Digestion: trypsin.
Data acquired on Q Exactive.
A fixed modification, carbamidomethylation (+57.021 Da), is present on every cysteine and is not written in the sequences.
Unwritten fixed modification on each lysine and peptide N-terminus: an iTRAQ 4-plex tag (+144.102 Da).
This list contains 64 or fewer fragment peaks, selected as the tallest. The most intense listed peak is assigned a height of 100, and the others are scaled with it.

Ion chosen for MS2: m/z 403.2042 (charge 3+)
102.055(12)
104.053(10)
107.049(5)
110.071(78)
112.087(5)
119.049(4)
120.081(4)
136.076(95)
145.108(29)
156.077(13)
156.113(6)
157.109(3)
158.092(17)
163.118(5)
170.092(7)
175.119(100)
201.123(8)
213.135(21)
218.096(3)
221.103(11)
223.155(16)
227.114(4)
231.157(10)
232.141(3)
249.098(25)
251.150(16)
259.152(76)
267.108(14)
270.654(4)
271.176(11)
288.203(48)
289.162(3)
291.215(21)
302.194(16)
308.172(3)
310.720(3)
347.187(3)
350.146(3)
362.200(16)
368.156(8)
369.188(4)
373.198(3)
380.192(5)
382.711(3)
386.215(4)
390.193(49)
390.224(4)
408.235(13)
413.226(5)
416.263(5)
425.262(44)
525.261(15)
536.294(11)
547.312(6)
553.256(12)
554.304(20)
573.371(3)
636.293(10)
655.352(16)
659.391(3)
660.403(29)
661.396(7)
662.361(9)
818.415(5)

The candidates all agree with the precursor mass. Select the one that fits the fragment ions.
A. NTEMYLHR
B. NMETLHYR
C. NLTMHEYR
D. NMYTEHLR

Answer D: NMYTEHLR. A count of matched b and y ions gives 4 for A, 4 for B, 2 for C and 10 for D.

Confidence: firm
Marked peaks: 175.119 (y1), 136.076 (imm. Y), 110.071 (imm. H), 259.152 (b1), 390.193 (b2), 288.203 (y2), 425.262 (y3), 145.108 (tag ion), 249.098 (internal EH-H2O), 213.135 (y3²⁺), 554.304 (y4), 158.092 (y1-NH3), 251.150 (internal HL), 223.155 (internal HL-CO), 362.200 (a2), 655.352 (y5), 525.261 (a3), 267.108 (internal EH), 408.235 (y3-NH3), 553.256 (b3), 102.055 (imm. E), 271.176 (y2-NH3), 536.294 (y4-H2O), 231.157 (a1), 636.293 (b4-H2O), 104.053 (imm. M), 368.156 (internal TEH), 818.415 (y6), 380.192 (internal EHL), 112.087 (imm. R-NH3), 350.146 (internal TEH-H2O), 157.109 (y1-H2O)